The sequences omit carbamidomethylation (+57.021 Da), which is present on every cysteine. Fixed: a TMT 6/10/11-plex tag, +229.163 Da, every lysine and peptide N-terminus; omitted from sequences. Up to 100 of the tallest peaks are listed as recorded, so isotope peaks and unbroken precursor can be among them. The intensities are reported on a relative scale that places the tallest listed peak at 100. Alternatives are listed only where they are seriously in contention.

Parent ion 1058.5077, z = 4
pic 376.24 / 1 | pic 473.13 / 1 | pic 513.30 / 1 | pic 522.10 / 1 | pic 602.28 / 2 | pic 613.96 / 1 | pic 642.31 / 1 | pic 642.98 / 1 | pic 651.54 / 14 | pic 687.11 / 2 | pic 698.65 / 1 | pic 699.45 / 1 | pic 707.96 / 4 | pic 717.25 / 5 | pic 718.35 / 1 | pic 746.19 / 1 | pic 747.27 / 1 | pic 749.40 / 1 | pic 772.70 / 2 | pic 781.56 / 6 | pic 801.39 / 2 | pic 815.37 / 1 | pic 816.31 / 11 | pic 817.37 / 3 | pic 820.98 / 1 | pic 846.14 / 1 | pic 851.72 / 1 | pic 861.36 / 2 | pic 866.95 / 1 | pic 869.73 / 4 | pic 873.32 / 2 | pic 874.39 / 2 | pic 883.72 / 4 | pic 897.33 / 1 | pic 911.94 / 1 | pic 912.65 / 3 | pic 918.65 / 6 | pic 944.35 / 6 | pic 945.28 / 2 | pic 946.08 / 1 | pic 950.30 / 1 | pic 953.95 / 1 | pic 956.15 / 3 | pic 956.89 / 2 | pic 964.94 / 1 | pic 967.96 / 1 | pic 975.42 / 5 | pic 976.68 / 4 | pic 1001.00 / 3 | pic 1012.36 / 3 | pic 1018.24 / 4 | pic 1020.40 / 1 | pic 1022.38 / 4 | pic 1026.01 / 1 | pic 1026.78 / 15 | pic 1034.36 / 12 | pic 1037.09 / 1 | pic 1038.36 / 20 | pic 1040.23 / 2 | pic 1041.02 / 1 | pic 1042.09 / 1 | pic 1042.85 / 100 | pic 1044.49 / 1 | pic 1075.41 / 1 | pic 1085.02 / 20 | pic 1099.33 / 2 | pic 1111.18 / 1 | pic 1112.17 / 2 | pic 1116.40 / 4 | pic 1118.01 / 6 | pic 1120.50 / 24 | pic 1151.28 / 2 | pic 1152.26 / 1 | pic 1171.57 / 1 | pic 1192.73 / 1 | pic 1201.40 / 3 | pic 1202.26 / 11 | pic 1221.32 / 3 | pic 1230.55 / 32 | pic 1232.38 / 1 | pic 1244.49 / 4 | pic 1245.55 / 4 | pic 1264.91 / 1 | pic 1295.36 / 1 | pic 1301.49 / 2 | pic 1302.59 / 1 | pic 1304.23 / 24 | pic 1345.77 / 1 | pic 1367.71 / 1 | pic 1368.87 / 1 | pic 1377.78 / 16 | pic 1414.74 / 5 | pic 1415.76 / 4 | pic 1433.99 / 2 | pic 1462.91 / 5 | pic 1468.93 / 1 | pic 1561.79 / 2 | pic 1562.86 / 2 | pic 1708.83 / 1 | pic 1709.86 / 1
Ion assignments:
1120.50 y(28)+++
717.25 b(4)
816.31 b(5) +V
873.32 b(6) +G
944.35 b(7) +A
1116.40 b(9) +GD
1244.49 b(10) +Q
1301.49 b(11) +G
651.54 b(11)++
1414.74 b(12) +L
718.35 b(4) isotope
817.37 b(5) isotope
945.28 b(7) isotope
1245.55 b(10) isotope
1302.59 b(11) isotope
1415.76 b(12) isotope
Candidate peptides: {"NEEDVGAGDQGLM(ox)FGYATDETEECM(ox)PLTIVLAHK": 0.90}
Precursor mass error: +4.0 ppm
Share of listed intensity explained: 19%
Backbone bonds with an ion: 8 of 33
Protein's organism: Mus musculus
Stretches of unproven order: N1-D4, G8-D9, M13-K34

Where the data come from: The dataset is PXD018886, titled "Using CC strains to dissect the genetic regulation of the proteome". In terms of species, the sample is from Mus musculus. Sample conditions: material: liver; strain: Collaborative Cross inbred strains (mixed); mixed: 10 Collaborative Cross mice of both sexes plus pooled reference channel. Protease used: trypsin. These are CID spectra acquired on Orbitrap Fusion Lumos. The fragment scans are low resolution (about ±0.5 m/z).